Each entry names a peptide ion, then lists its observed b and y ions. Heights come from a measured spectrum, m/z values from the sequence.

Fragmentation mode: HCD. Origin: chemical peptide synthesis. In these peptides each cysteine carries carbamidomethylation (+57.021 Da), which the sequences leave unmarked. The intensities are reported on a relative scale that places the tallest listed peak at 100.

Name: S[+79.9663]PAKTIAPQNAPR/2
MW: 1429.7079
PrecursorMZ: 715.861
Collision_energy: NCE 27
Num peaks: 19
175.119 1 y_1
265.058 6 b_2
272.172 6 y_2
336.096 15 b_3
343.209 3 y_3
457.252 2 y_4
464.190 9 b_4
548.317 99 y_10++
565.238 8 b_5
583.836 48 y_11++
632.362 82 y_12++
678.322 9 b_6
682.363 82 y_6
749.359 10 b_7
753.400 75 y_7
866.484 49 y_8
967.532 100 y_9
1095.627 48 y_10
1166.664 4 y_11

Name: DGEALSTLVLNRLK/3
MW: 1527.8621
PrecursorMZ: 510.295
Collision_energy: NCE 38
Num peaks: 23
147.113 9 y_1
173.056 29 b_2
260.197 4 y_2
302.098 25 b_3
322.216 3 y_5++
371.750 9 y_6++
373.135 15 b_4
416.298 6 y_3
428.292 13 y_7++
478.816 12 y_8++
486.219 9 b_5
522.332 31 y_9++
530.341 37 y_4
578.874 14 y_10++
614.393 21 y_11++
643.425 100 y_5
678.914 4 y_12++
707.425 6 y_13++
742.493 88 y_6
855.577 31 y_7
956.625 19 y_8
1043.657 32 y_9
1156.741 2 y_10

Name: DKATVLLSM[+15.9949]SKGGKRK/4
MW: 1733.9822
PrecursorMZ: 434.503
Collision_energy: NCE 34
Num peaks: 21
147.113 10 y_1
244.129 4 b_2
258.145 1 b_5++
303.214 2 y_2
315.166 4 b_3
332.187 4 y_9+++
369.882 5 y_10+++
380.743 7 y_7++
407.576 3 y_11+++
416.214 21 b_4
454.261 15 y_8++
488.330 1 y_4
497.777 100 y_9++
515.282 46 b_5
545.352 15 y_5
554.319 82 y_10++
610.861 24 y_11++
628.366 16 b_6
660.395 2 y_12++
673.447 3 y_6
760.479 8 y_7